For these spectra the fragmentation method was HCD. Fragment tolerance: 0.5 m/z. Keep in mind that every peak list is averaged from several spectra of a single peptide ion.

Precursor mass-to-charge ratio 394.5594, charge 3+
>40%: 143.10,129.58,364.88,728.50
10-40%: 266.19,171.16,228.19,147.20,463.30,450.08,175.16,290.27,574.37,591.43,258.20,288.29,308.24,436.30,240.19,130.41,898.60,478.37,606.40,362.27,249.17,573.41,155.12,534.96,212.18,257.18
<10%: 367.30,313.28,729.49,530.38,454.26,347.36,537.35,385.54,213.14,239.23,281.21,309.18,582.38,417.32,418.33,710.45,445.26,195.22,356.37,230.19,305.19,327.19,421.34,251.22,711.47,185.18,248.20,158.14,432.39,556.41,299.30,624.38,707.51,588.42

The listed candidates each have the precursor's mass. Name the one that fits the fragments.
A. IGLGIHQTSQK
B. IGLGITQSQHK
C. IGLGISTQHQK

Answer: A (IGLGIHQTSQK).

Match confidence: confident, 99%
Peak assignments: 147.20 -> y1; 362.27 -> y3; 463.30 -> y4; 728.50 -> y6; 364.88 -> y6++; 421.34 -> y7++; 898.60 -> y8; 450.08 -> y8++; 534.96 -> y10++; 171.16 -> b2; 257.18 -> y2-H2O; 258.20 -> y2-NH3; 574.37 -> y5-NH3; 710.45 -> y6-H2O; 266.19 -> b3-H2O; 143.10 -> a2; 313.28 -> a4; 454.26 -> b9++ or b5; 573.41 -> b6-H2O or y5-H2O; 591.43 -> y5 or b6; 729.49 -> y6 isotope